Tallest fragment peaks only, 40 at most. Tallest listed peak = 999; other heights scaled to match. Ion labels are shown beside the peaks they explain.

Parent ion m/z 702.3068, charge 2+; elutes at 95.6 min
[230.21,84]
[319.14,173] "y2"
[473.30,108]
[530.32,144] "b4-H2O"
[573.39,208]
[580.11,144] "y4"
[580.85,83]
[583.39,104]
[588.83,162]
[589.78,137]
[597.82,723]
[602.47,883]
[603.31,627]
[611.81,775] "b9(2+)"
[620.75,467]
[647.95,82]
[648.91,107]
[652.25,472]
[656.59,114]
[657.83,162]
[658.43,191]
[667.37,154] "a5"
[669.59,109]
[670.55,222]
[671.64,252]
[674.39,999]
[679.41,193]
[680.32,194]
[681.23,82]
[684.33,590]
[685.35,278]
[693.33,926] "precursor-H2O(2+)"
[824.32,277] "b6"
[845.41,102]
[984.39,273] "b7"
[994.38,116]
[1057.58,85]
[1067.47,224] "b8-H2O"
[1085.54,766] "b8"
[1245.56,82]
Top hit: (tmt)-GSSSFEC(cam)THY (0.60)

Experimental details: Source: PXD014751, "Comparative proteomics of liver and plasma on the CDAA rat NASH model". Sample species: Rattus norvegicus. Experimental condition: strain: Han Wistar (RjHan:WI); time: 12 weeks on diet; diet: CDAA and CSAA animals mixed in one TMT plex. Digestion: trypsin. Recorded with CID fragmentation (instrument: Orbitrap Fusion Lumos). MS2 resolution: low (0.5 m/z tolerance).